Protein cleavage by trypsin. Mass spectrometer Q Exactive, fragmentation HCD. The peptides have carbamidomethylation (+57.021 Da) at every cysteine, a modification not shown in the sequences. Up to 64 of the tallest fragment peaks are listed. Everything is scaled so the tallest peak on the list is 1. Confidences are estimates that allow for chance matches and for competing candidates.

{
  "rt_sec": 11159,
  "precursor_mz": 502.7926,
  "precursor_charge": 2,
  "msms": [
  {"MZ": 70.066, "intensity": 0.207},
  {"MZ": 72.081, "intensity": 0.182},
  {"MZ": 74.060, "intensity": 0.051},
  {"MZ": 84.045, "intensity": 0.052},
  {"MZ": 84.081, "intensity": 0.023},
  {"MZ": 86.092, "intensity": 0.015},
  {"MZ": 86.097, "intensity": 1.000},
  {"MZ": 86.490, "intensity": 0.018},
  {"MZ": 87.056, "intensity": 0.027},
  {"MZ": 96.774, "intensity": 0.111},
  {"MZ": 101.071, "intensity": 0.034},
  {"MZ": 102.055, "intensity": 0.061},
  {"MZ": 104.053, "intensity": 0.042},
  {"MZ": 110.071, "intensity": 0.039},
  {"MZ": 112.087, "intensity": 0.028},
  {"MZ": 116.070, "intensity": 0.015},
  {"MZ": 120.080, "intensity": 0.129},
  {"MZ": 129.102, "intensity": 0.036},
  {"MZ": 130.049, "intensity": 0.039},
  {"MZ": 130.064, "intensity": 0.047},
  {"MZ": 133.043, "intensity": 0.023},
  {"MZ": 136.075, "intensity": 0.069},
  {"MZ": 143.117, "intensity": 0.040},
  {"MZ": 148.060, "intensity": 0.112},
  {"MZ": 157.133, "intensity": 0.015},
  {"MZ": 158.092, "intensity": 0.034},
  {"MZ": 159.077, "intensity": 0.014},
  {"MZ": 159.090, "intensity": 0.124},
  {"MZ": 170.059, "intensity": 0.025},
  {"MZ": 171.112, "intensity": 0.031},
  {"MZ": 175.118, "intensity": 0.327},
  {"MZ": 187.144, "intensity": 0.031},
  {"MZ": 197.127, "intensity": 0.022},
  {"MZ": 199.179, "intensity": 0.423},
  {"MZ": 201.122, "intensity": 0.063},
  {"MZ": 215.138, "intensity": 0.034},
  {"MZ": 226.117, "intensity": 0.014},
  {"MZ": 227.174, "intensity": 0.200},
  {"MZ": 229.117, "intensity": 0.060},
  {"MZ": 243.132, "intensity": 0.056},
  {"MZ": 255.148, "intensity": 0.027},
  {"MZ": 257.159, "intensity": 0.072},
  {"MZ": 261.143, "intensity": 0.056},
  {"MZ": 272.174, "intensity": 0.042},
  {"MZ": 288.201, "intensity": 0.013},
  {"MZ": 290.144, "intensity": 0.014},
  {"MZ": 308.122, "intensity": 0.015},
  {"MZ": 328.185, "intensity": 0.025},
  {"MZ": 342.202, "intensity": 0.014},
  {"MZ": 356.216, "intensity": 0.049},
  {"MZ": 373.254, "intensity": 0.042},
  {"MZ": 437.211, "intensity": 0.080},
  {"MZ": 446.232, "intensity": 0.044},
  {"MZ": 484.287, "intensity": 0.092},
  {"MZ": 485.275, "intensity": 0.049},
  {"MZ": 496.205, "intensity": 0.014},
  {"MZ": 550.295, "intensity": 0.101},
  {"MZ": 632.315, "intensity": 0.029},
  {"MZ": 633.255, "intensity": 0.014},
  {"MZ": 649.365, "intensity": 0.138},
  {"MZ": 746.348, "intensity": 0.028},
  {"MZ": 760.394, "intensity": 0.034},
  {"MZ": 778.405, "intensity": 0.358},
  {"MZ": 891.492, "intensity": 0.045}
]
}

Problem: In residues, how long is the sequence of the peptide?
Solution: The peptide is 8 residues long.

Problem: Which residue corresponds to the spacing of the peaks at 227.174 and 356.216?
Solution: The peaks are 129.042 apart, matching glutamate (E) with residue mass 129.043.

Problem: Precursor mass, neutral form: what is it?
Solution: 1003.571 Da, found by subtracting 1.00728 from the m/z and multiplying the difference by 2.

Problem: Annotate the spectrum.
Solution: [(86.10, "imm(L/I)"), (199.18, "a2"), (778.41, "y6"), (175.12, "y1"), (227.17, "b2"), (72.08, "imm(V)"), (649.37, "y5"), (120.08, "imm(F)"), (550.30, "y4"), (437.21, "y3"), (201.12, "internal EV-28"), (102.06, "imm(E)"), (229.12, "internal EV"), (243.13, "internal LE"), (84.05, "imm(E-18)"), (356.22, "b3"), (891.49, "y7"), (158.09, "y1-17"), (215.14, "internal LE-28"), (760.39, "y6-18"), (112.09, "imm(R-17)"), (290.14, "y2"), (342.20, "internal LEV")]

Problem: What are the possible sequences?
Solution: LLEVIFDR
ID confidence: almost certain, 99%

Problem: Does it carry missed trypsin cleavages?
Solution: Missed cleavages: none.

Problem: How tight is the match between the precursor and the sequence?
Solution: m/z calculated: 502.7924. Resulting error: +0.4 ppm.

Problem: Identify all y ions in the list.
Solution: y1, y2, y3, y4, y5, y6 and y7.